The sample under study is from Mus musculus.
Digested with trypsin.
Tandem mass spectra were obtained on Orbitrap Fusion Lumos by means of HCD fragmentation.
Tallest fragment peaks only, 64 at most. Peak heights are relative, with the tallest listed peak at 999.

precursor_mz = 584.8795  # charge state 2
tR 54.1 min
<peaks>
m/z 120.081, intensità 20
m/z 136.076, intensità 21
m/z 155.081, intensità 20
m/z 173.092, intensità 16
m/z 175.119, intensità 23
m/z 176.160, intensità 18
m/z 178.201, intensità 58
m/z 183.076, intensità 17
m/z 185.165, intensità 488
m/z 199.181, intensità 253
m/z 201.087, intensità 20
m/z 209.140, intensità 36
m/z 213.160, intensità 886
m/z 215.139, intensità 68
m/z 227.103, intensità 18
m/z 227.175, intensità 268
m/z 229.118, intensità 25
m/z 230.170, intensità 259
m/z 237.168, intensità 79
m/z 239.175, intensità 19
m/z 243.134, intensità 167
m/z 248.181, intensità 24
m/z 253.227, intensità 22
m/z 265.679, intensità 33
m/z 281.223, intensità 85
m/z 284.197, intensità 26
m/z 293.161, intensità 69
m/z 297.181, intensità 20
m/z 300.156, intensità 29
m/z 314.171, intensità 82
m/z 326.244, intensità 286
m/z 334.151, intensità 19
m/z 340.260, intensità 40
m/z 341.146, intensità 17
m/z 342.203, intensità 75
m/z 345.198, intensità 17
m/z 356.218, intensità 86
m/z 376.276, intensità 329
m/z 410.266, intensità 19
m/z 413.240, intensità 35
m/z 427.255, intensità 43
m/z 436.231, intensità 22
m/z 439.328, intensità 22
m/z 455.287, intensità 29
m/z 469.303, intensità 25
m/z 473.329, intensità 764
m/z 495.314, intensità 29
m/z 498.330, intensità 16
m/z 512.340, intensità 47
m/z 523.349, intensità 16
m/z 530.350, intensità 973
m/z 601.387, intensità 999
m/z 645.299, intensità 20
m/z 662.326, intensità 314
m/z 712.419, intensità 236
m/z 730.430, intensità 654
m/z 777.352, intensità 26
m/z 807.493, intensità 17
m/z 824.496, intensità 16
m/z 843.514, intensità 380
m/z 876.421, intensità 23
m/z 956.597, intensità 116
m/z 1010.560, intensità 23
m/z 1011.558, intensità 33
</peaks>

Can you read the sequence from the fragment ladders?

With m/z 584.8795 and charge 2+, the precursor has a neutral mass of 1167.744 Da.

With water plus a proton (19.018) as the starting point, the y ladder from the C-terminus reads:
y1 376.276: +357.258 = K(+229.16)
y2 473.329: +97.053 = P
y3 530.350: +57.021 = G
y4 601.387: +71.037 = A
y5 730.430: +129.043 = E
y6 843.514: +113.084 = L/I
y7 956.597: +113.083 = L/I
Final y -> MH+: 212.15 = possibly L/I + V (order not shown)

b series, reading in from the N-terminus, initial value a proton (1.007):
b2 213.160: +212.153 = possibly L/I + V (order not shown)
b3 326.244: +113.084 = L/I
b4 439.328: +113.084 = L/I

That gives <212.153>LLEAGPK[TMT6plex]; these steps do not settle the rest. Any L could be I.

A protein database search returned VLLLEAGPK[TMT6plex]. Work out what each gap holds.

212.153: VL, 212.152 by calculation
Peptide mass: 1167.743 Da (calculated).

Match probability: 0.99
Fragment assignments: 155.08 int GP; 173.09 int EA-CO; 183.08 int EA-H2O; 185.17 a2+; 199.18 int LL-CO; 201.09 int EA; 213.16 b2+; 215.14 int LE-CO; 227.18 int LL; 230.17 intact tag; 243.13 int LE; 314.17 int LEA; 326.24 b3+; 340.26 int LLL; 356.22 int LLE; 376.28 y1+; 427.26 int LLEA; 439.33 b4+; 469.30 int LLLE; 473.33 y2+; 512.34 y3-H2O+; 530.35 y3+; 601.39 y4+; 712.42 y5-H2O+; 730.43 y5+; 843.51 y6+; 956.60 y7+